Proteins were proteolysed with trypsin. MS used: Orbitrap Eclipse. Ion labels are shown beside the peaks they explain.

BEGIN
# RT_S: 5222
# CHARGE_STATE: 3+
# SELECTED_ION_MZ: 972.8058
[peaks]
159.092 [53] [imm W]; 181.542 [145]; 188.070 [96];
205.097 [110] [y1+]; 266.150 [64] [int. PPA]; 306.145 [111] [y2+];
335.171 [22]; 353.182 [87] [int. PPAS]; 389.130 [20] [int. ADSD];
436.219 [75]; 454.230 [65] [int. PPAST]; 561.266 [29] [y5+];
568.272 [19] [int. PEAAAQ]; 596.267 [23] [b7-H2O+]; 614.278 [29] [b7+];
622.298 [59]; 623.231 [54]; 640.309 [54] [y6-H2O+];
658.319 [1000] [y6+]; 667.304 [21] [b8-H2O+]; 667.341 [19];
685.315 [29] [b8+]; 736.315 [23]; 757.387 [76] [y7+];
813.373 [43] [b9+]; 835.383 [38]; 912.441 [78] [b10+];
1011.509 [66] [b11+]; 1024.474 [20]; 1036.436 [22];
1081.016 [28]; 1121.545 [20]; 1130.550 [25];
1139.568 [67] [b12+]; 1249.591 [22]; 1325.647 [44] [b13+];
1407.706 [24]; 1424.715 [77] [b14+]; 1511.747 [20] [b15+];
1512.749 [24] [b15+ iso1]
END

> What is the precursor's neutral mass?
Subtract 1.00728 from the m/z and multiply the result by 3: 2915.396 Da.

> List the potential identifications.
1. GSTPEAAAQVVQWVSFADSDIVPPASTW - 99%